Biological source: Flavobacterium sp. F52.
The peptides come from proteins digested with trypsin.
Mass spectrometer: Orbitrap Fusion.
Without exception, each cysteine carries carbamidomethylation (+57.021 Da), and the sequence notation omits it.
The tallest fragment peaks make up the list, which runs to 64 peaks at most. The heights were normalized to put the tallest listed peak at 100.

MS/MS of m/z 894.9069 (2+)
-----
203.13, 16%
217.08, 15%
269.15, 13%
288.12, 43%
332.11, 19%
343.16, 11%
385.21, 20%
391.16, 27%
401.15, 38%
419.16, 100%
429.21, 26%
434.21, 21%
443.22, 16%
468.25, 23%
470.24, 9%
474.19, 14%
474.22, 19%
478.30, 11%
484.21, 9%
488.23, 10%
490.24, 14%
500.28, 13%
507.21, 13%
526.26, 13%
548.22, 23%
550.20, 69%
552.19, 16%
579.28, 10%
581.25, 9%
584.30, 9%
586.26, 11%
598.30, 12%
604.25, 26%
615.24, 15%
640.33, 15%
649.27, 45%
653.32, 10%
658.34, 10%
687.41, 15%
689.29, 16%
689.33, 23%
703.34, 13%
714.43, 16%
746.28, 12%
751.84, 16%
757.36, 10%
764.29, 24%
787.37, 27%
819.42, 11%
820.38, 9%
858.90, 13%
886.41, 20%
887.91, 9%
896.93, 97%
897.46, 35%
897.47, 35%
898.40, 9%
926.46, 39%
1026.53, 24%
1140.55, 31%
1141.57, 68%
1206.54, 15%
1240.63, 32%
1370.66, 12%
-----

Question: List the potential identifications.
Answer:
1) TDAMMVDVESLESHPK (confidence 99%)

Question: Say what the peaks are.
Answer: 468.25 -> y4, 926.46 -> y8, 1140.55 -> y10, 1370.66 -> y12, 217.08 -> b2, 288.12 -> b3, 419.16 -> b4, 550.20 -> b5, 649.27 -> b6, 764.29 -> b7, 579.28 -> y5-H2O, 401.15 -> b4-H2O, 746.28 -> b7-H2O, 391.16 -> a4, 886.41 -> precursor-NH3^2

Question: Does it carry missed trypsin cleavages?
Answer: Count: 0.

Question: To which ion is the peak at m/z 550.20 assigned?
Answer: m/z 550.20 is due to b5, that is, the first 5 residues (TDAMM), charge 1+.